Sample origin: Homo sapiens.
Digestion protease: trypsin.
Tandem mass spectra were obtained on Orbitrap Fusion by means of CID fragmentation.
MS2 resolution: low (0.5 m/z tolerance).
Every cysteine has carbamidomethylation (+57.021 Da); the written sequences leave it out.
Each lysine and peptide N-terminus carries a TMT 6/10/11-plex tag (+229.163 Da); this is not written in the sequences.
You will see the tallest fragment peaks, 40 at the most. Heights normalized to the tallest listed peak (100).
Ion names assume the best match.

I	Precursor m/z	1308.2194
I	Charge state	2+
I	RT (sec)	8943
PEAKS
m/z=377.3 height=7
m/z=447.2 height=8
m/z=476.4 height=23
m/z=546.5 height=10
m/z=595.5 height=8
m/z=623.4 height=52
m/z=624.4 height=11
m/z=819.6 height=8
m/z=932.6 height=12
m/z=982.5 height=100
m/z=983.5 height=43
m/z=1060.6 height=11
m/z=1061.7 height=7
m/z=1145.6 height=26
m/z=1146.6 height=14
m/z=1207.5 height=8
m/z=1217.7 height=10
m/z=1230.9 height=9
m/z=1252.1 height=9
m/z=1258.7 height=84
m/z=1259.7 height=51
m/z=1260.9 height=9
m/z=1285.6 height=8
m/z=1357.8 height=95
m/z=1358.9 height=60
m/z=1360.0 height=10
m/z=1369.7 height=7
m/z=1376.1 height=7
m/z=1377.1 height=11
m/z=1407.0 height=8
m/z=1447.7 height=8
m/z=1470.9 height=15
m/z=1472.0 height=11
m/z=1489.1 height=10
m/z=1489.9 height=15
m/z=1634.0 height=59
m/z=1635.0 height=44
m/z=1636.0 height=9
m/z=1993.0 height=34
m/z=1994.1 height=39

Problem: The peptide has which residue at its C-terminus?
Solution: Lysine [K].

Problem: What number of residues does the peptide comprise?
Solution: The peptide is 18 residues long.

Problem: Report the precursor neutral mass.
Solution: 2614.424 Da, i.e. (m/z − 1.00728) × 2.

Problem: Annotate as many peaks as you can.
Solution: 447.2 (y2) | 546.5 (y3) | 819.6 (y5) | 932.6 (y6) | 1060.6 (y7) | 1357.8 (y10) | 1470.9 (y11) | 1634.0 (y12) | 1993.0 (y15) | 377.3 (b1) | 476.4 (b2) | 623.4 (b3) | 982.5 (b6) | 1145.6 (b7) | 1258.7 (b8) | 595.5 (a3) | 624.4 (b3 iso1) | 983.5 (b6 iso1) | 1061.7 (y7 iso1) | 1146.6 (b7 iso1) | 1259.7 (b8 iso1) | 1358.9 (y10 iso1) | 1472.0 (y11 iso1) | 1635.0 (y12 iso1) | 1994.1 (y15 iso1)

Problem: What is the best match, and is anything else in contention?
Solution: FVFPFDYLPAEQLCIVAK [very high, 99%]

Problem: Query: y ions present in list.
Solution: y2, y3, y5, y6, y7, y10, y11, y12 and y15.

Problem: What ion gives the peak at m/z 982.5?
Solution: Peak at m/z 982.5, assigned b6: the first 6 residues (FVFPFD), charge 1+.